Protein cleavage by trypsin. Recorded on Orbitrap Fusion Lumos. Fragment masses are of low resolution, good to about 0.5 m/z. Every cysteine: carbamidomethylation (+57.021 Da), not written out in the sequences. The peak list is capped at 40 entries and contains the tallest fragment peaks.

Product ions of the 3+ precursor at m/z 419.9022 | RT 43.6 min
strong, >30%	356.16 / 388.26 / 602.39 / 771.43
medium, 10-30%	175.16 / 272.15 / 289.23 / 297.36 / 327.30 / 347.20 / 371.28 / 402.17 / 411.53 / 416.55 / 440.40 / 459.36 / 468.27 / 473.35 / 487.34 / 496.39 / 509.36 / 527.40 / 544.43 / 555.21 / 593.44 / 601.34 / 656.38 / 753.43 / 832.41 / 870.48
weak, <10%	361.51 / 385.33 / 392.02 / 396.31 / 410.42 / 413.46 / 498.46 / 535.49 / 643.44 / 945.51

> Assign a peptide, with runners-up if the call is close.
{"GIRLSEDVVNR": 0.99}

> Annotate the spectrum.
175.16 [y1]; 272.15 [y2-NH3]; 289.23 [y2]; 327.30 [b3]; 371.28 [y3-NH3]; 388.26 [y3]; 440.40 [b4]; 487.34 [y4]; 509.36 [b5-H2O]; 527.40 [b5]; 535.49 [y9-H2O++]; 544.43 [y9++]; 602.39 [y5]; 656.38 [b6]; 753.43 [b7-H2O]; 771.43 [b7]; 870.48 [b8]